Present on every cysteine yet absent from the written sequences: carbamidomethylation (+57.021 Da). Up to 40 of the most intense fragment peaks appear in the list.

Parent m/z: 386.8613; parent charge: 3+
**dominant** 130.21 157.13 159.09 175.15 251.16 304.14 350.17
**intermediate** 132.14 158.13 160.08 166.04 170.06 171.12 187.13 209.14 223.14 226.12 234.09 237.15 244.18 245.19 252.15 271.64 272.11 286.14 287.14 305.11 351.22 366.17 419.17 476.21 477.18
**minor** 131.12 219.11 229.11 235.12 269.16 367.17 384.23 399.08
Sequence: IHVFWGDER
Estimated probability: 99%
Theoretical neutral mass: 1157.5618 Da
Precursor error: +0.2 ppm
Cleavages seen: 6 of 8
Protein: 6-phosphogluconolactonase (pgl, Q118T7)
Precursor neutral mass: 1157.562 Da
Order not shown by the fragments: I1-H2, F4-W5
Peak identities: y2 304.14 | W immonium 159.09 | b3 350.17 | b2 251.16 | y1-H2O 157.13 | y1 175.15 | y4 476.21 | b3 13C 351.22 | y4 13C 477.18 | y3 419.17 | y2-NH3 287.14 | y2-H2O 286.14 | a2 223.14

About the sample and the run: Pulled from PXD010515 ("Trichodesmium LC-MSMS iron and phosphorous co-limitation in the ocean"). Taxonomy: Trichodesmium erythraeum IMS101. Conditions of this sample: strain: IMS101. Protein digestion was performed with trypsin. Instrument of acquisition: Orbitrap Fusion. MS2 resolution: low (0.5 m/z tolerance).